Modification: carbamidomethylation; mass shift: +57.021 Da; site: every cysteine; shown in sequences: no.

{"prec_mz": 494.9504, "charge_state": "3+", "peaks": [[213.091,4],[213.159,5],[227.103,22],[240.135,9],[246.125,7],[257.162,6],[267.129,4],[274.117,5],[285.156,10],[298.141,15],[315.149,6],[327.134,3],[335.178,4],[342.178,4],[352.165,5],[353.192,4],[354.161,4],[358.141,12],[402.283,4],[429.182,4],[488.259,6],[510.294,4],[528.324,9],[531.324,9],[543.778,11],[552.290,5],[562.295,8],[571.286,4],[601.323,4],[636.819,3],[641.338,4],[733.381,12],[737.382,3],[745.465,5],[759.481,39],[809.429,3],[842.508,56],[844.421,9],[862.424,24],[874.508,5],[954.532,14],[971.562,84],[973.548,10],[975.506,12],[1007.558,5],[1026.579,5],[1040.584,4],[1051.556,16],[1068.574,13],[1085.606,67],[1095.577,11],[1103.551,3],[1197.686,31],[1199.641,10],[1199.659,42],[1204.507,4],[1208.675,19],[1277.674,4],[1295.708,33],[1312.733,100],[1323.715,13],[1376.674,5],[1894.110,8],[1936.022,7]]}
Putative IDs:
#1 LVAPEMPLTEVRK | strong, 90%
Explained intensity: 12%
Bond coverage: 6 of 12
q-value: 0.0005
Protein: Large ribosomal subunit protein uL24m (MRPL40, P36534)
Fragment ions: 213.16 [b2], 257.16 [y4-H2O(2+)], 402.28 [y3], 510.29 [b5], 531.32 [y4], 641.34 [b6], 842.51 [y7], 973.55 [y8], 1199.64 [y10]

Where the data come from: Sample organism: Saccharomyces cerevisiae. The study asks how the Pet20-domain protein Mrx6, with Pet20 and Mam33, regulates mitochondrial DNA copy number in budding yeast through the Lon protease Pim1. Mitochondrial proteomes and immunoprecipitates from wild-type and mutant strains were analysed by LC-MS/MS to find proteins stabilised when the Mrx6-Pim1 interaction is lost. Experimental condition: material: mitochondria. Digestion protease: trypsin. Instrument used: impact II. Where isotope peaks gave a fragment's charge, it was converted to its singly charged m/z.